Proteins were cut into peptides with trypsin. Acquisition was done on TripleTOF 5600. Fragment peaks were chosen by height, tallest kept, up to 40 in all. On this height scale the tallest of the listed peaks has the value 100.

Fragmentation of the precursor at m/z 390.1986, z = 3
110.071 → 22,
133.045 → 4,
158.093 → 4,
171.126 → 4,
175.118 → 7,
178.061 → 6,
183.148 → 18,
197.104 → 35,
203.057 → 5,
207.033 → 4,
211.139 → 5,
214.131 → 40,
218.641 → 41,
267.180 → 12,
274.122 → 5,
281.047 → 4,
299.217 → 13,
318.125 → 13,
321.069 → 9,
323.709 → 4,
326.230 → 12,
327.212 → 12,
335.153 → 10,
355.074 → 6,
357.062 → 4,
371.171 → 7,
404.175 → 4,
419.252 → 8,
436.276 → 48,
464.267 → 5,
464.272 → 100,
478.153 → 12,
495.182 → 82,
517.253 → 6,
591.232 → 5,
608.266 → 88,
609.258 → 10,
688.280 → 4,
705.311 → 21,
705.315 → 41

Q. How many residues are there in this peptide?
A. Residue count: 9.

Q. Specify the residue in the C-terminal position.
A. It is arginine (R).

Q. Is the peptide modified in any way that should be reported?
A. Yes, report carbamidomethylation on C7 and carbamidomethylation on C8.

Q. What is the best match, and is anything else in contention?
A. GRIHPLC[+57.0215]C[+57.0215]R (confident, 99%)

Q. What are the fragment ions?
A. b4 at 464.272; y4 at 608.266; y3 at 495.182; a4 at 436.276; y5 at 705.315; b2 at 214.131; b2-NH3 at 197.104; H immonium at 110.071; a3 at 299.217; y2-NH3 at 318.125; y3-NH3 at 478.153; b3 at 327.212; y2 at 335.153; int(C[+57.0215]C[+57.0215]) at 321.069; y1 at 175.118; int(LC[+57.0215]) at 274.122; y4-NH3 at 591.232; y5-NH3 at 688.280; C(cam) immonium at 133.045; y1-NH3 at 158.093

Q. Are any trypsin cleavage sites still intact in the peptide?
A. 1 altogether: after R2.

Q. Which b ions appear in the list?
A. b2, b3 and b4.

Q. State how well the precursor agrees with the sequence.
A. The m/z should be 390.1991 in theory, so the error is -1.2 ppm.